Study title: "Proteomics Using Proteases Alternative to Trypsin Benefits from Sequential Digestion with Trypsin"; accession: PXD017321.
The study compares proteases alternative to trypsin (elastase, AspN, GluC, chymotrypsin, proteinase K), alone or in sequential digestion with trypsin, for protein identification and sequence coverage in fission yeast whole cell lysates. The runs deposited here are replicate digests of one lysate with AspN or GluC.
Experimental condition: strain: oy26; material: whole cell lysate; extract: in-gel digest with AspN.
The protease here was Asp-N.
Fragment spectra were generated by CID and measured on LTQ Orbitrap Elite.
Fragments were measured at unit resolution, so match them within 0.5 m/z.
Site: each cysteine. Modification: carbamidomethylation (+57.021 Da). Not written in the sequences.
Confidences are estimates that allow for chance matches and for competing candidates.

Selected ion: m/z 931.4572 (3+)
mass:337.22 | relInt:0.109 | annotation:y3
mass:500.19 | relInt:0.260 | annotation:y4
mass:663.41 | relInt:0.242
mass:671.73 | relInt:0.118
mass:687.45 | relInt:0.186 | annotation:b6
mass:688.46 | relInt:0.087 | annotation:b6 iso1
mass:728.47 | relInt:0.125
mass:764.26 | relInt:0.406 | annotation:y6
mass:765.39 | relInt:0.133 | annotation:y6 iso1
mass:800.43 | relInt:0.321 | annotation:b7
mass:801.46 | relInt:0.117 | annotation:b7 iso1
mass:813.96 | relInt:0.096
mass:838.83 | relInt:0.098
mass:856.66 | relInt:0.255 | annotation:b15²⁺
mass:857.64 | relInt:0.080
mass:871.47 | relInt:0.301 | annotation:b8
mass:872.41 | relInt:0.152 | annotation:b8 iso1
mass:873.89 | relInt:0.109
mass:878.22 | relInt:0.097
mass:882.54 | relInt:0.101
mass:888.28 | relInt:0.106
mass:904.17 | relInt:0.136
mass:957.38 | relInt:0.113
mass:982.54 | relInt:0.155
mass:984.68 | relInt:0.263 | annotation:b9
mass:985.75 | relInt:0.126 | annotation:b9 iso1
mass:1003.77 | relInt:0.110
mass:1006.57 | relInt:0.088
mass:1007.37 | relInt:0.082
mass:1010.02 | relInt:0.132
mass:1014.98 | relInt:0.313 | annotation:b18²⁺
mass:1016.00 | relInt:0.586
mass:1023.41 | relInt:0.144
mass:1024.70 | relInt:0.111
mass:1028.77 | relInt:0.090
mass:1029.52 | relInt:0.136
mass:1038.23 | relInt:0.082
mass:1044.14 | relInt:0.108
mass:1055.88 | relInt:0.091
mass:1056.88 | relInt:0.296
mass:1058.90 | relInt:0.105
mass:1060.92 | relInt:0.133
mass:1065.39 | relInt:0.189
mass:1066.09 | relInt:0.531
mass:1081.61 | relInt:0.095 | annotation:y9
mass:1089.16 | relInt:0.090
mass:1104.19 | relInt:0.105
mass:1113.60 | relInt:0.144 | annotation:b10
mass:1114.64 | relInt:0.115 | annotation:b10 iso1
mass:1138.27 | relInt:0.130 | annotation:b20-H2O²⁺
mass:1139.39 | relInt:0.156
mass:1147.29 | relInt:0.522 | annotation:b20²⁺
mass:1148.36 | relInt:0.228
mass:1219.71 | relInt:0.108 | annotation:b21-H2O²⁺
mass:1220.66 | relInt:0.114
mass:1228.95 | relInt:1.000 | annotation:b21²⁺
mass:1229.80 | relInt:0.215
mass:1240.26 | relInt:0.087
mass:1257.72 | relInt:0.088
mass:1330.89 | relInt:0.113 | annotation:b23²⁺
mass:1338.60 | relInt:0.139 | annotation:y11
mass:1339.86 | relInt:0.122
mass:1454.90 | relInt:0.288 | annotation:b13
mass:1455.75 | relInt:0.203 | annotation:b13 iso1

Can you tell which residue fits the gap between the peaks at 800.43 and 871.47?
gap=71.04; residue=alanine (A); residue mass=71.04

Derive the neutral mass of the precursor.
A neutral mass of 2791.350 Da follows from (m/z − 1.00728) × 3.

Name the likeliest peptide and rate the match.
DSRTQVLALENNIKEFGLTYYGM(+15.99)N
Confidence: 99%